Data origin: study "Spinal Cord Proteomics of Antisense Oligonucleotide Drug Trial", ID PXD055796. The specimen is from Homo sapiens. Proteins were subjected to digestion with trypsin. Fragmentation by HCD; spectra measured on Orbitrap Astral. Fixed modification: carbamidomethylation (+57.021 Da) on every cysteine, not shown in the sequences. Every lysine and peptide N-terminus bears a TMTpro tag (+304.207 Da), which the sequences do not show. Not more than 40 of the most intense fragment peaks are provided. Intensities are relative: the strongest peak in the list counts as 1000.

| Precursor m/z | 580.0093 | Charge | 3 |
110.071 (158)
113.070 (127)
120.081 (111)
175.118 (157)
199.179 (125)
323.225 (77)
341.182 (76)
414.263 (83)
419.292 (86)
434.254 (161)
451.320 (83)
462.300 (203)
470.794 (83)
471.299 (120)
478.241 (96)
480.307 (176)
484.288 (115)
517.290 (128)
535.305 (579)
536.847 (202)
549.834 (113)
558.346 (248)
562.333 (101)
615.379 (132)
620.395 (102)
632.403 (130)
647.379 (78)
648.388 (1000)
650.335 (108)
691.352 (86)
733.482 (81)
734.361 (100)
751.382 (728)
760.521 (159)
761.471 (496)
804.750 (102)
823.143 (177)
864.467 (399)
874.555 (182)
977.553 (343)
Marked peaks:
y1+ +R 175.118
y6+ 650.335
y7+ +T 751.382
y8+ +I 864.467
y9+ +L 977.553
b1+ +E 434.254
b2+ +T 535.305
b3+ +L 648.388
b4+ +I 761.471
b5+ +L 874.555
y7-NH3+ 734.361
b2-H2O+ 517.290
a3+ 620.395
immonium H 110.071
Rank 1: ETLILITN[Ammonia-loss]GLHAR (moderate)